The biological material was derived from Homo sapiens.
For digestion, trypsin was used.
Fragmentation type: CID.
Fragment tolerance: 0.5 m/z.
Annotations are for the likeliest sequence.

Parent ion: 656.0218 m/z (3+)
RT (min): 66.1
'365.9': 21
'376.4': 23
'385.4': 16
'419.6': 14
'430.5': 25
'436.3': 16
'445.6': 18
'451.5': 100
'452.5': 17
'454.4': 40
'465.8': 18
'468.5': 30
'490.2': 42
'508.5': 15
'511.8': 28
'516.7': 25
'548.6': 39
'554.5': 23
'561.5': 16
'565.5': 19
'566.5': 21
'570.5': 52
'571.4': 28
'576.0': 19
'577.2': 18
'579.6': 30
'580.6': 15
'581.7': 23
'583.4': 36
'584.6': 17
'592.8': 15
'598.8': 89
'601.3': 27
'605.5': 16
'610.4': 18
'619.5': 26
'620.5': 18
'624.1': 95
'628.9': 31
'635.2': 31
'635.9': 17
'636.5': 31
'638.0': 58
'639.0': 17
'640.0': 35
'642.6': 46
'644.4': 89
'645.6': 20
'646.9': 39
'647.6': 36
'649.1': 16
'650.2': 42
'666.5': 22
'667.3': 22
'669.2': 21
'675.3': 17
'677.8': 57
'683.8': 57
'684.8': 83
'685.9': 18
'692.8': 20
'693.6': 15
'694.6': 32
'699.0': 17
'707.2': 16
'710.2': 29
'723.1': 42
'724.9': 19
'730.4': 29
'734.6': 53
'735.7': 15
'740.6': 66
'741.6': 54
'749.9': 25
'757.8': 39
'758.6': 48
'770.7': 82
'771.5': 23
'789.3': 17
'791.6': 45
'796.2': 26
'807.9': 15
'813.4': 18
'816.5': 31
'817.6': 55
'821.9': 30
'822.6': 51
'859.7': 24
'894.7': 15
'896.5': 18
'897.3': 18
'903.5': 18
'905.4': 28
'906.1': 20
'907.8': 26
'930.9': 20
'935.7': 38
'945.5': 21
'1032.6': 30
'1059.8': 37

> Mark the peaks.
385.4 y3 +PLR, 454.4 y8^2+, 554.5 y10^2+ +AE, 796.2 y14^2+, 730.4 b4, 598.8 b8^2+, 642.6 b9^2+ +S, 677.8 b10^2+ +A, 734.6 b11^2+ +L, 791.6 b12^2+ +N, 896.5 b14^2+ +PL, 650.2 precursor-H2O^3+

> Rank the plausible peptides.
(+304.21)-APWAEAEHSALNPLR 99%